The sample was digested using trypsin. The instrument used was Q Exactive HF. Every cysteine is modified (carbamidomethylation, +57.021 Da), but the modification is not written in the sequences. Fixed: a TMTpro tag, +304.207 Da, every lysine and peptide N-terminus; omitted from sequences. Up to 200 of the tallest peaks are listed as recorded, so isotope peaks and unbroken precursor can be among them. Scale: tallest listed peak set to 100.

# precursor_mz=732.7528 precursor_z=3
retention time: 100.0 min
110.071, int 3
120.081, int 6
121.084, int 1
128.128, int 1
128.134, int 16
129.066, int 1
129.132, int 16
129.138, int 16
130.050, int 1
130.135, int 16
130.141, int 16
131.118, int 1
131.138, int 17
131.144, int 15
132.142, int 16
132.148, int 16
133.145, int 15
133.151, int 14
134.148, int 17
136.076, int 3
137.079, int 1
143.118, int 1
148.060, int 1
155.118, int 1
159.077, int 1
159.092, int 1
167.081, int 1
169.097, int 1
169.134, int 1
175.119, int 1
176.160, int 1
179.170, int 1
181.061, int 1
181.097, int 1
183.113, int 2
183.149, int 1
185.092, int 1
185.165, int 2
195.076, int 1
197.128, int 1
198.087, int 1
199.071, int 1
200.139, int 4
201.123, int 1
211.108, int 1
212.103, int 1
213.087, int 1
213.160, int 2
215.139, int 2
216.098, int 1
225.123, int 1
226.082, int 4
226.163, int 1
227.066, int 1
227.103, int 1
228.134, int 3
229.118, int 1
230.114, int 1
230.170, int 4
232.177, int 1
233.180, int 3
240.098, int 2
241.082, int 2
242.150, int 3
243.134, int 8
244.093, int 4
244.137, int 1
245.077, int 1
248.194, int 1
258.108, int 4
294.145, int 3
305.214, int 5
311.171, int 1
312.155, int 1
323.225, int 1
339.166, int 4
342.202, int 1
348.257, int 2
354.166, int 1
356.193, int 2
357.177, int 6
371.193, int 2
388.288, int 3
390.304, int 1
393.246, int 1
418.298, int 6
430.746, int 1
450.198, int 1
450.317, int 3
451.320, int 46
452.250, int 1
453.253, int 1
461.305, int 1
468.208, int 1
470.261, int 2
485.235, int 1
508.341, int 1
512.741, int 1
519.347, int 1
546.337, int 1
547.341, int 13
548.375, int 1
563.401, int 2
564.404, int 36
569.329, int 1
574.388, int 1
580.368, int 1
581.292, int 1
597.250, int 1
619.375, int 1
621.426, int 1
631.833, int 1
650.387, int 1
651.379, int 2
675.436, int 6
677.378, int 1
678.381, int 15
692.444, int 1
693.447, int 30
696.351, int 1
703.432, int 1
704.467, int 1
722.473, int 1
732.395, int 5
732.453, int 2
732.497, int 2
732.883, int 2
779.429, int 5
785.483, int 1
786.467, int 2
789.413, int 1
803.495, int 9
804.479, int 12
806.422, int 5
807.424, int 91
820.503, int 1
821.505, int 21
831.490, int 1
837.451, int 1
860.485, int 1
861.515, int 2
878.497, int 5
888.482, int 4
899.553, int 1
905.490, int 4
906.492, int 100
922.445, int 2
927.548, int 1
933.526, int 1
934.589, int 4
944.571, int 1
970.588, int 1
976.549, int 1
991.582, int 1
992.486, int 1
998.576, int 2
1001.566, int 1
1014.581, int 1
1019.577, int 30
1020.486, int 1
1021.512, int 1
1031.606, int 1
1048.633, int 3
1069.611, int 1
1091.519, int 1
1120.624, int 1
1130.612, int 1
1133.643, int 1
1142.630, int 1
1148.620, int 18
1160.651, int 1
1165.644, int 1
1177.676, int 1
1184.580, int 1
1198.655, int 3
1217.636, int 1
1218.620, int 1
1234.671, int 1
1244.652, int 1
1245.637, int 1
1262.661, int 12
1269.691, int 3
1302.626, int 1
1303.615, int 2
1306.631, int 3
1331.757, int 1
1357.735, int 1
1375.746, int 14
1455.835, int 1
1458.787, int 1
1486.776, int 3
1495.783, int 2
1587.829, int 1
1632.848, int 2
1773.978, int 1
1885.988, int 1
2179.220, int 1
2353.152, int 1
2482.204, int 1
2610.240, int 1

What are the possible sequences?
LEMEVLENLQELK
ID confidence: firm, 99%
Could also be: none

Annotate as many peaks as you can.
128.128 is reporter, 128.134 is reporter, 129.132 is reporter, 129.138 is reporter, 130.135 is reporter, 130.141 is reporter, 131.138 is reporter, 131.144 is reporter, 132.142 is reporter, 132.148 is reporter, 133.145 is reporter, 133.151 is reporter, 134.148 is reporter, 185.165 is int(VL-CO), 200.139 is int(NL-CO), 201.123 is int(EV-CO), 211.108 is int(EV-H2O), 213.160 is int(VL), 215.139 is int(LE-CO), 216.098 is int(EN-CO), 225.123 is int(LE-H2O), 226.082 is int(EN-H2O), 226.163 is y1++, 228.134 is int(NL), 229.118 is int(EV), 230.114 is int(QE-CO), 240.098 is int(QE-H2O), 242.150 is int(LQ), 243.134 is int(LE), 244.093 is int(EN), 244.137 is int(LE) isotope, 258.108 is int(QE), 305.214 is cleaved tag, 339.166 is int(LEN-H2O), 342.202 is int(EVL), 356.193 is int(NLQ), 357.177 is int(LEN), 371.193 is int(LQE), 390.304 is a1, 418.298 is b1, 451.320 is y1, 470.261 is int(LENL), 485.235 is int(ENLQ), 519.347 is a2, 547.341 is b2, 564.404 is y2, 650.387 is a3, 675.436 is y3-H2O, 678.381 is b3, 693.447 is y3, 779.429 is a4, 789.413 is b4-H2O, 803.495 is y4-H2O, 804.479 is y4-NH3, 807.424 is b4, 821.505 is y4, 878.497 is a5, 888.482 is b5-H2O, 906.492 is b5, 934.589 is y5, 991.582 is a6, 1001.566 is b6-H2O, 1019.577 is b6, 1031.606 is y6-NH3, 1048.633 is y6, 1120.624 is a7, 1130.612 is b7-H2O, 1148.620 is b7, 1160.651 is y7-NH3, 1177.676 is y7, 1234.671 is a8, 1244.652 is b8-H2O, 1245.637 is b8-NH3, 1262.661 is b8, 1357.735 is b9-H2O, 1375.746 is b9, 1486.776 is b10-NH3, 1632.848 is b11